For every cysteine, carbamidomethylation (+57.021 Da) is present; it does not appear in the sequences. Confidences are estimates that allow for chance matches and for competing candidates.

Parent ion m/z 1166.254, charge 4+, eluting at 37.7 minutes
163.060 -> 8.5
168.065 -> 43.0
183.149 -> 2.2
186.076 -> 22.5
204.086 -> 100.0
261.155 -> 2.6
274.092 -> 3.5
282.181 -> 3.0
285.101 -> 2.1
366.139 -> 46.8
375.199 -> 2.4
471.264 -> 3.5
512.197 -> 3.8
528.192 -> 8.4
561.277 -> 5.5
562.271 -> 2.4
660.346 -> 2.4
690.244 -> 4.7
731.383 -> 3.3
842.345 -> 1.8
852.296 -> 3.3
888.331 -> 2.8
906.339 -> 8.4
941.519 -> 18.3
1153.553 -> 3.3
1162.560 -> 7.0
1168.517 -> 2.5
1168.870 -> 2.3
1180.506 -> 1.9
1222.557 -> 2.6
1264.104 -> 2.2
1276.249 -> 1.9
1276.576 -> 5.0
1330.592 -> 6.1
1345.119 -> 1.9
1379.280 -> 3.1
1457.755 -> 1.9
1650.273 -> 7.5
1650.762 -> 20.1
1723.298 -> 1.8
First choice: M(ox)HYDQSQPPYYNVTAMNVPIAVWNGGK with an N-glycan of about 1566 Da, composition not settled - 0.90
Observed mass: 4660.987 Da
Annotation: 168.065: HexNAc-2H2O | 186.076: HexNAc-H2O | 204.086: HexNAc | 261.155: y_3+ | 282.181: internal PIA | 285.101: b_2+ | 366.139: HexHexNAc | 375.199: y_4+ | 471.264: y_9++ | 512.197: HexHexNAcFuc | 528.192: Hex2HexNAc | 561.277: y_5+ | 660.346: y_6+ | 731.383: y_7+ | 842.345: b_7-CH4SO+ | 888.331: b_7-H2O+ | 906.339: b_7+ | 941.519: y_9+ | 1457.755: y_14+ | 1650.273: Y1++ | 1650.762: Y1++ isotope | 1723.298: Y1+Fuc++

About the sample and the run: Peptides were produced with trypsin as the protease. The fragments were produced by HCD.